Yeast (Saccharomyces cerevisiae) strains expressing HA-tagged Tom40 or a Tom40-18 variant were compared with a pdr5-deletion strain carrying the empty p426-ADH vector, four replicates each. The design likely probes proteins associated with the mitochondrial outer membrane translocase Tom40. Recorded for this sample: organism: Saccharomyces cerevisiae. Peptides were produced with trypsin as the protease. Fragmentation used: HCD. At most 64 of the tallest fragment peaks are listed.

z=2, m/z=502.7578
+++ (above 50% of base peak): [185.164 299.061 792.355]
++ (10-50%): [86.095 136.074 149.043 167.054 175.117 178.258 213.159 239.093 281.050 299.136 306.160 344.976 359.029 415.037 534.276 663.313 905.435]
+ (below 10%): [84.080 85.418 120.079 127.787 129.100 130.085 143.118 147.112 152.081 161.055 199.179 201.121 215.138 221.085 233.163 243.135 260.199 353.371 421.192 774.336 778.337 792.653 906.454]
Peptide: VLEELDMR
Match confidence: 99%
Chemical formula: C42H73N11O15S
Theoretical neutral mass: 1003.5008 Da
Bonds covered: 7 of 7
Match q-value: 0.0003
Observed mass: 1003.501 Da
Assigned peaks: 792.355 y6, 185.164 a2, 306.160 y2, 663.313 y5, 213.159 b2, 86.095 immonium L/I, 905.435 y7, 534.276 y4, 175.117 y1, 243.135 int(LE), 774.336 y6-H2O, 421.192 y3, 215.138 int(LE-CO)